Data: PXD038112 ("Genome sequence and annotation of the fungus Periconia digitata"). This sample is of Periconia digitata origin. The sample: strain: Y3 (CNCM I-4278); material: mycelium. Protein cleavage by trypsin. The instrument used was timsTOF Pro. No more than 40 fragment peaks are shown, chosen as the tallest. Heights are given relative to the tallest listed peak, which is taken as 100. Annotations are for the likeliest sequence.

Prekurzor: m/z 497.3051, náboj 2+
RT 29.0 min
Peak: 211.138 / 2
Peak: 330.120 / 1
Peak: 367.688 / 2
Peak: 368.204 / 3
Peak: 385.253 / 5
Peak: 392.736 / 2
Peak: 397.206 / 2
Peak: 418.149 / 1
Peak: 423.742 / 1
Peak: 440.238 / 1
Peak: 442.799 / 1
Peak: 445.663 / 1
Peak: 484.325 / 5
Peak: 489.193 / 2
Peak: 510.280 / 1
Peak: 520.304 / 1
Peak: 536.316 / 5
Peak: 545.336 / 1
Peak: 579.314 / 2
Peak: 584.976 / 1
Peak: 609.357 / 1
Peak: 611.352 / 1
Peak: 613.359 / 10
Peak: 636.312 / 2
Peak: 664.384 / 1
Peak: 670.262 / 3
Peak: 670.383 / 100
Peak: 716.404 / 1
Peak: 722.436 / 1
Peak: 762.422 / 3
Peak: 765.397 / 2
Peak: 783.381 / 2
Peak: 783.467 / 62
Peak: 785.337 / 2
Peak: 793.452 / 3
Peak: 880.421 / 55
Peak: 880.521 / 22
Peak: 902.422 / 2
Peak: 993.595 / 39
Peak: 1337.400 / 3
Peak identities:
385.253  y3
484.325  y4
613.359  y5
670.383  y6
783.467  y7
880.521  y8
609.357  b6
722.436  b7
397.206  internal-PIGE
Top candidate: LPIGEVLPR (0.99)
Elemental formula: C46H80N12O12; Calculated mass: 992.6019 Da; Precursor mass error: -6.3 ppm; Intensity explained: 59%; Cleavages seen: 7 of 8; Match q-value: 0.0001; Source protein: Importin N-terminal domain-containing protein (PDIGIT_LOCUS5063, A0A9W4XKM9); Organism: Periconia digitata; Order taken from the database: P8-R9